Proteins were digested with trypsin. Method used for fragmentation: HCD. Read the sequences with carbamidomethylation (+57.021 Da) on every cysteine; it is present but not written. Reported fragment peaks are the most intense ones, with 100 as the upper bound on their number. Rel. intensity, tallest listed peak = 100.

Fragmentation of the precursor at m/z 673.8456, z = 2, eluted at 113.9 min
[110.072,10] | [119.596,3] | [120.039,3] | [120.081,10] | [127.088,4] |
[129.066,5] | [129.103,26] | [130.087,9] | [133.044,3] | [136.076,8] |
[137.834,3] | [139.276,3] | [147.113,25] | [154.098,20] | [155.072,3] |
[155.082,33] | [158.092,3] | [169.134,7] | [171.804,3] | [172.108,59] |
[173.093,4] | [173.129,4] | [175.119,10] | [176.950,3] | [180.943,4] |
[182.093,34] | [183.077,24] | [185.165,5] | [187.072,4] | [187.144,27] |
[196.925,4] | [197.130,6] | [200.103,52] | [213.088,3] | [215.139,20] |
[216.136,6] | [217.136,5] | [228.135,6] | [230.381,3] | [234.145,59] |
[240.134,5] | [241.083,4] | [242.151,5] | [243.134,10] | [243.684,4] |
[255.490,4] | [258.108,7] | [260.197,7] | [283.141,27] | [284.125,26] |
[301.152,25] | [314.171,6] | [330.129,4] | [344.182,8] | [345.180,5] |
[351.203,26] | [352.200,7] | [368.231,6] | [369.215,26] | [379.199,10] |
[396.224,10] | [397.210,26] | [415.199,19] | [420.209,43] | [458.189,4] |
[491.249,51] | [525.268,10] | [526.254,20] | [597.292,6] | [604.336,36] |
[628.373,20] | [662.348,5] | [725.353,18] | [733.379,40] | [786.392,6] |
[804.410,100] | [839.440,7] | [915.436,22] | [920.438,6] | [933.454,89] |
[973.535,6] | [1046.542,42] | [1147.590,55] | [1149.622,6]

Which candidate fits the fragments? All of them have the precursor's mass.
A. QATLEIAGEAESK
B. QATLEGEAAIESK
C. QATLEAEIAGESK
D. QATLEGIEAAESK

The answer is C. Matched fragment ions of the b and y series: 8 for A, 8 for B, 12 for C and 8 for D.

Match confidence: 99%
Explained peaks: 129.066 is internal-AG | 129.103 is y1-18 | 130.087 is y1-17 | 147.113 is y1 | 155.082 is internal-AT-18 | 172.108 is a2 | 173.093 is internal-AT | 182.093 is b2-18 | 183.077 is b2-17 | 187.072 is internal-GE | 187.144 is internal-TL-28 | 197.130 is internal-TL-18 | 200.103 is b2 | 215.139 is internal-TL | 216.136 is y2-18 | 234.145 is y2 | 242.151 is internal-IAG | 243.134 is internal-LE | 258.108 is internal-AGE | 283.141 is b3-18 | 284.125 is b3-17 | 301.152 is b3 | 314.171 is internal-LEA | 330.129 is internal-EAE | 344.182 is internal-TLE | 345.180 is y3-18 | 396.224 is b4-18 | 397.210 is b4-17 | 420.209 is y4 | 491.249 is y5 | 525.268 is b5-18 | 526.254 is b5-17 | 597.292 is b6-17 | 604.336 is y6 | 725.353 is b7-18 | 733.379 is y7 | 786.392 is y8-18 | 804.410 is y8 | 915.436 is y9-18 | 933.454 is y9 | 1046.542 is y10 | 1147.590 is y11